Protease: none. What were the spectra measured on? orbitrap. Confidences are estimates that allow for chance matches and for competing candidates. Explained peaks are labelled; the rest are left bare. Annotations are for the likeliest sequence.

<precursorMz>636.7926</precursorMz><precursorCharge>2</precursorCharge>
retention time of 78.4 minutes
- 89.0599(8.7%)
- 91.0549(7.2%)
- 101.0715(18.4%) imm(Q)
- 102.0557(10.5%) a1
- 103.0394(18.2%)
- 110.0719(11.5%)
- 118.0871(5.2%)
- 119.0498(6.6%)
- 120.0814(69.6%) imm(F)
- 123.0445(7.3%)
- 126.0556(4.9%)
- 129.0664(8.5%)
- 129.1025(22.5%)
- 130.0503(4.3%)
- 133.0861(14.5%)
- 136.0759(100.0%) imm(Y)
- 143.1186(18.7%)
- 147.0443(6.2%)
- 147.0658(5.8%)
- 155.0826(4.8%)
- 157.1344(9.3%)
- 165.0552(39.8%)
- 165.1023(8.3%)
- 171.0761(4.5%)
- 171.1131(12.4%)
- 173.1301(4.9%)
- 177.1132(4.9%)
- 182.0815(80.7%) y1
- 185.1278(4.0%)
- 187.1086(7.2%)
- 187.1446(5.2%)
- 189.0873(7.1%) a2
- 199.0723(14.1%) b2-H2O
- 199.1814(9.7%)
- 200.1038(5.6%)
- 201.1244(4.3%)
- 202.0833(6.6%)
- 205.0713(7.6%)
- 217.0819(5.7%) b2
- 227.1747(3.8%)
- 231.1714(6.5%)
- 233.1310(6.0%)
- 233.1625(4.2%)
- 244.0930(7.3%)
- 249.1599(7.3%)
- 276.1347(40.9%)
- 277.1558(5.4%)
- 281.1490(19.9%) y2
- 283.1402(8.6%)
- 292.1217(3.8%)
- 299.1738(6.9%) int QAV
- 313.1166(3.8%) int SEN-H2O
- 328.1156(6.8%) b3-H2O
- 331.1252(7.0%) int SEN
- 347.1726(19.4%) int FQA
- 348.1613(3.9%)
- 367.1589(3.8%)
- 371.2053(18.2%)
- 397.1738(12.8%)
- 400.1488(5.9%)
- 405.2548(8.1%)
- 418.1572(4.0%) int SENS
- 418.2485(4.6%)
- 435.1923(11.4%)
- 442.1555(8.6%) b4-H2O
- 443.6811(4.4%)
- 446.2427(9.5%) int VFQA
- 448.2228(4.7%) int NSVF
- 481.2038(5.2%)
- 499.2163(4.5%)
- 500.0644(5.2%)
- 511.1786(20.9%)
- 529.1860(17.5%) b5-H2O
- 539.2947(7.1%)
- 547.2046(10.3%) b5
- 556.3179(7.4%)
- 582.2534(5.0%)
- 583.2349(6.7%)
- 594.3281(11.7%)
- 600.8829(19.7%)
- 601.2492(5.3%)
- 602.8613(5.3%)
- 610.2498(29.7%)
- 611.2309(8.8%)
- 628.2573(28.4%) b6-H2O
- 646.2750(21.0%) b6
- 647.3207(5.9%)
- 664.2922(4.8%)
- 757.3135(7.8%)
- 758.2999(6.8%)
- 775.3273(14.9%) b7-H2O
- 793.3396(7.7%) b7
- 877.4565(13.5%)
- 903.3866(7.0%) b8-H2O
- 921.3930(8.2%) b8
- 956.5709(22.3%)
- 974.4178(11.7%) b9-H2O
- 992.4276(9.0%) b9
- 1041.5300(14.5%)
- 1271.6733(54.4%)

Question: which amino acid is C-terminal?
Y = tyrosine.

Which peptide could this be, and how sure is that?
{"ESENSVFQAVY": "very strong"}

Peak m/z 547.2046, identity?
The identity of the m/z 547.2046 peak is b5: the first 5 residues (ESENS), charge 1+.

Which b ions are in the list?
b2, b5, b6, b7, b8 and b9.